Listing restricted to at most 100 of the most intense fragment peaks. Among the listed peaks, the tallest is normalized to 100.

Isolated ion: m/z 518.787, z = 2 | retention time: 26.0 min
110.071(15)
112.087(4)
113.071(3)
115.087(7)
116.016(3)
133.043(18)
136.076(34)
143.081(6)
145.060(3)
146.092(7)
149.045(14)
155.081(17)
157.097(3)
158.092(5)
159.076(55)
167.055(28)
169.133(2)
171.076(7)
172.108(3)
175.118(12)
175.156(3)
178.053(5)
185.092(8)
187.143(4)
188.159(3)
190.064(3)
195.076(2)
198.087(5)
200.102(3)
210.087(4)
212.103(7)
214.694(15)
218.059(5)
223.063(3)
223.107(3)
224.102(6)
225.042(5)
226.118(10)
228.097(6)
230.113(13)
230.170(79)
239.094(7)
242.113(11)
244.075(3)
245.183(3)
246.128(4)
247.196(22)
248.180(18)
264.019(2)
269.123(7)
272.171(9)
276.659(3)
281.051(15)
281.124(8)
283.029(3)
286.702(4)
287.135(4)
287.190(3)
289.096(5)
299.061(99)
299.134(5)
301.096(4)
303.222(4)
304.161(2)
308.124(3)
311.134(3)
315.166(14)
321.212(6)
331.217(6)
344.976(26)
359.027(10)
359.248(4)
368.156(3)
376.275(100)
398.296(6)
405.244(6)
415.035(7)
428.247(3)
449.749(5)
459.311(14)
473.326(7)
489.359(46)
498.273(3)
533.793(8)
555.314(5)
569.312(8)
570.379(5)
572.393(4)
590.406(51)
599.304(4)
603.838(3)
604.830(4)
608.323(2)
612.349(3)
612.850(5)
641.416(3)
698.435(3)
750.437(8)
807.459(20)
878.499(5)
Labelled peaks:
  376.275 y1 +K[TMT6plex]
  489.359 y2 +I
  590.406 y3 +T
  750.437 y4 +C[Carbamidomethyl]
  807.459 y5 +G
  878.499 y6 +A
  159.076 b2 +SA
  230.113 b3 +A
  287.135 b4 +G
  359.248 y1-17
  572.393 y3-18
  212.103 b3-18
  269.123 b4-18
  200.102 internal AAG
  289.096 internal AGC[Carbamidomethyl]
  133.043 immonium C(cam)
  230.170 tag ion
Ranking: {"SAAGC[Carbamidomethyl]TIK[TMT6plex]": "99%"}
Formula: C40[13C]4H78N11[15N]O14S; Monoisotopic mass: 1035.5586 Da; Share of listed intensity explained: 39%; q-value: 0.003; Observed mass: 1035.559 Da; Order not shown by the fragments: S1-A2

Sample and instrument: The sample was digested using trypsin.